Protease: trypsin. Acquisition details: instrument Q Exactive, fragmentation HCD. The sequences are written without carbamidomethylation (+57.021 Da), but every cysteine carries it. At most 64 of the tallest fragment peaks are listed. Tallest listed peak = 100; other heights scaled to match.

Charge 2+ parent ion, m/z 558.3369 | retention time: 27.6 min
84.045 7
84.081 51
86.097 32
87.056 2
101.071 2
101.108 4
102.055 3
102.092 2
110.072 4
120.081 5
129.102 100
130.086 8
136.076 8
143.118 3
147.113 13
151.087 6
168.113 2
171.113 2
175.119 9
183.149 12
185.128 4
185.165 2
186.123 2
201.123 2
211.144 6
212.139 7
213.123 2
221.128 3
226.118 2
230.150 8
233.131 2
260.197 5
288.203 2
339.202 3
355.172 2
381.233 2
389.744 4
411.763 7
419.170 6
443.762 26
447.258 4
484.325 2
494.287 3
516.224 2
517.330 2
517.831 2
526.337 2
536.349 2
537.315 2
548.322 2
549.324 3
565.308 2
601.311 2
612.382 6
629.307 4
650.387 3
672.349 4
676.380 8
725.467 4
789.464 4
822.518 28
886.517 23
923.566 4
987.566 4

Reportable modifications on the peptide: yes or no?
Yes, record oxidation on M6.

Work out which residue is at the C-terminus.
R, arginine.

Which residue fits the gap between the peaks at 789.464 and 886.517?
Between the peaks lies a gap of 97.053, matching proline (P), for which the residue mass is 97.053.

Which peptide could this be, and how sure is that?
1) KTPLQM[+15.9949]LLR [99%]

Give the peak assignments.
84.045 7 Imm-Q-NH3
84.081 51 Imm-K-NH3
86.097 32 Imm-L/I
87.056 2 ?
101.071 2 Imm-Q
101.108 4 a1
102.055 3 ?
102.092 2 ?
110.072 4 ?
120.081 5 ?
129.102 100 ?
130.086 8 ?
136.076 8 ?
143.118 3 ?
147.113 13 ?
151.087 6 ?
168.113 2 ?
171.113 2 ?
175.119 9 y1
183.149 12 ?
185.128 4 ?
185.165 2 ?
186.123 2 ?
201.123 2 ?
211.144 6 ?
212.139 7 b2-H2O
213.123 2 b2-NH3
221.128 3 ?
226.118 2 ?
230.150 8 b2
233.131 2 ?
260.197 5 ?
288.203 2 y2
339.202 3 int PLQ
355.172 2 ?
381.233 2 ?
389.744 4 ?
411.763 7 y7-CH4SO 2+
419.170 6 ?
443.762 26 y7 2+
447.258 4 ?
484.325 2 y4-CH4SO
494.287 3 y8 2+
516.224 2 ?
517.330 2 ?
517.831 2 ?
526.337 2 p-CH4SO 2+
536.349 2 ?
537.315 2 ?
548.322 2 y4
549.324 3 p-H2O 2+
565.308 2 ?
601.311 2 ?
612.382 6 y5-CH4SO
629.307 4 ?
650.387 3 ?
672.349 4 ?
676.380 8 y5
725.467 4 y6-CH4SO
789.464 4 y6
822.518 28 y7-CH4SO
886.517 23 y7
923.566 4 y8-CH4SO
987.566 4 y8

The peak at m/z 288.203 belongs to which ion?
Ion: y2. m/z: 288.203. Corresponds to the last 2 residues (LR), charge 1+.

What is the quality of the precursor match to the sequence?
+5.4 ppm, based on a calculated m/z of 558.3339.

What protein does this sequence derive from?
Conserved carboxylase region (Cthe_0701, A3DDA7, Acetivibrio thermocellus), residues 75 to 83; number of other genes with the same peptide: 2.

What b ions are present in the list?
b2.